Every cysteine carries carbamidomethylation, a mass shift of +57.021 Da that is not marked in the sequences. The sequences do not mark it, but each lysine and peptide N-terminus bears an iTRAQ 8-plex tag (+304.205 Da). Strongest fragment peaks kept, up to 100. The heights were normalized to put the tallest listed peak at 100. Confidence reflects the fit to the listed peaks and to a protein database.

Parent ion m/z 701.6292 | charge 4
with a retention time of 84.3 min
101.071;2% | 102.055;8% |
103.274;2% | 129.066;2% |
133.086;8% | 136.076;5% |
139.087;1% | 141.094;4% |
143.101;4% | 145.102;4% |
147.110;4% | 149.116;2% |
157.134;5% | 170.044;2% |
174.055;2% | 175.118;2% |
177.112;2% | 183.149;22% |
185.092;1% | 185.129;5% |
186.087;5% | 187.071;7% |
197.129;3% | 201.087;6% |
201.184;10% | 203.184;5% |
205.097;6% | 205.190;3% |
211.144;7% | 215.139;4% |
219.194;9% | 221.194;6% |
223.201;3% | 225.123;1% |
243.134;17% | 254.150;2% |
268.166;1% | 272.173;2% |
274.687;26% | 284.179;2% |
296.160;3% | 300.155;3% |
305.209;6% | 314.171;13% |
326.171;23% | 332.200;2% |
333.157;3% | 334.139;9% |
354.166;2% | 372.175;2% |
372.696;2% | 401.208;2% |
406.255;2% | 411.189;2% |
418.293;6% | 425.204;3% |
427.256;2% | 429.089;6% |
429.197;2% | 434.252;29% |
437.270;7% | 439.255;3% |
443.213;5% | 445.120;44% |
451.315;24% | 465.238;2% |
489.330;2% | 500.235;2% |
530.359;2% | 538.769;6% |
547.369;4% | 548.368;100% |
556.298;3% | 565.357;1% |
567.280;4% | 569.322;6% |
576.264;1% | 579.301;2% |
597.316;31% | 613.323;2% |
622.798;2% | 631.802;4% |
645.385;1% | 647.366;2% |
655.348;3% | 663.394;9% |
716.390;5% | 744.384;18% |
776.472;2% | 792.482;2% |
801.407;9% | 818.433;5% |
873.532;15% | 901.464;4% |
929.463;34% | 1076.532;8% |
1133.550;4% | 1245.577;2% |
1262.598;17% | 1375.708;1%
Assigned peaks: y(1) +K at 451.315, y(2) +P at 548.368, y(2)^2 at 274.687, y(3) +D at 663.394, y(3)^2 at 332.200, y(4) +I at 776.472, y(5) +P at 873.532, y(5)^2 at 437.270, b(1) +E at 434.252, b(2) +Y at 597.316, b(3) +F at 744.384, b(4) +G at 801.407, b(5) +Q at 929.463, b(6) +F at 1076.532, b(7) +G at 1133.550, b(8) +E at 1262.598, y(2)-H2O at 530.359, y(3)-H2O at 645.385, b(2)-H2O at 579.301, b(8)-NH3 at 1245.577, a(1) at 406.255, a(2) at 569.322, a(3) at 716.390, a(5) at 901.464, internal AI-CO at 157.134, internal LP-CO at 183.149, internal AI at 185.129, internal GQ at 186.087, internal GE at 187.071, internal EA at 201.087, internal FG at 205.097, internal LP at 211.144, internal EI-CO at 215.139, internal EI-H2O at 225.123, internal EI at 243.134, internal IEA-H2O at 296.160, internal GEI at 300.155, internal IEA at 314.171, internal PID at 326.171, internal FGQ at 333.157, internal FGE at 334.139, internal EIE-H2O at 354.166, internal EIE at 372.175, internal IEAI at 427.256, internal GEIE at 429.197, internal LPID at 439.255, internal EIEA at 443.213, Imm-Q at 101.071, Imm-E at 102.055, Imm-Y at 136.076, intact tag at 305.209
First choice: EYFGQFGEIEAIELPIDPK - near certain, 99%
PTMs: only the fixed ones; Monoisotopic mass: 2802.4941 Da; Precursor error: -2.3 ppm; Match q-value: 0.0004; Measured neutral mass: 2802.488 Da; Order taken from the database: I9-L14

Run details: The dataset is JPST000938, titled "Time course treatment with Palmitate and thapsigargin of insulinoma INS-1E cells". Sample from Rattus rattus. Conditions of this sample: material: INS-1E insulinoma cells; strain: INS-1E. The protease used was trypsin. Run on LTQ Orbitrap Velos, fragmented with HCD.